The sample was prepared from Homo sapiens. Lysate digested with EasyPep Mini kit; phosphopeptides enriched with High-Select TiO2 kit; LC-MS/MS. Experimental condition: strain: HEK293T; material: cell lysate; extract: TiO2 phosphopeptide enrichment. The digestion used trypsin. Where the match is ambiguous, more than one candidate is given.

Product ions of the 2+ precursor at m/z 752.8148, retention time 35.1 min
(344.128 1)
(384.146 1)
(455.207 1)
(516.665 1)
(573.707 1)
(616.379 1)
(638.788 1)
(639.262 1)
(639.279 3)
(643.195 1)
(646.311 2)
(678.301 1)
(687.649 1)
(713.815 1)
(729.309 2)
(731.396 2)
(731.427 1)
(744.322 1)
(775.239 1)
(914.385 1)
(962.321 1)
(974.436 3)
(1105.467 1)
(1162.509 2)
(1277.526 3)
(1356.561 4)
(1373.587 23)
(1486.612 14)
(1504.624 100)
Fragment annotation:
ion	m/z
y6+	616.38
y7+ +D	731.40
y8+ +Y(ph)	974.44
y9+ +M	1105.47
y10+ +G	1162.51
y12+ +PN	1373.59
y12-NH3+	1356.56
y12-H2O++	678.30
precursor+	1504.62
internal PNGMY(ph)	643.20
Potential peptides:
#1 MPNGMY(ph)DGSALIR (prob. 0.90)
Modified residues: phosphorylation on Y6; Chemical formula: C60H98N17O22PS2; Theoretical neutral mass: 1503.6251 Da; From protein: Chromodomain-helicase-DNA-binding protein 4 (CHD4, Q14839); Position in protein: 1035-1047; Stretches of unproven order: P2-N3, G8-R13